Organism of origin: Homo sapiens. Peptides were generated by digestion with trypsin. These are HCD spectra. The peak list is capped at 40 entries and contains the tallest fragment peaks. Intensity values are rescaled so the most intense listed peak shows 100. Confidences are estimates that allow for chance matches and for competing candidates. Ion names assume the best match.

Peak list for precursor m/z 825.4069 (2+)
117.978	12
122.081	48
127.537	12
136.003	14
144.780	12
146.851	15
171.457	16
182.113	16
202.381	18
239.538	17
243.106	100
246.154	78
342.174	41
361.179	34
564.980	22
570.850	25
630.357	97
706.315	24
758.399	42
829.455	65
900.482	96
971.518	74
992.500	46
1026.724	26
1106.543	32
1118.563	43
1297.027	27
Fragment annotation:
m/z 246.154: y2+ +AR
m/z 361.179: y3+ +D
m/z 630.357: y6+ +GLV
m/z 758.399: y7+ +Q
m/z 829.455: y8+ +A
m/z 900.482: y9+ +A
m/z 971.518: y10+ +A
m/z 1118.563: y11+ +M(+15.99)
m/z 342.174: internal AAAQ
What it could be:
* STITEM(+15.99)AAAQGLVDAR - 90%
Molecular formula: C67H116N20O26S | Calculated monoisotopic mass: 1648.8090 Da | Backbone bonds with an ion: 8 of 15 | Protein's organism: Homo sapiens | Observed mass: 1648.799 Da | Residues the ladder does not order: S1-E5, G11-V13, A15-R16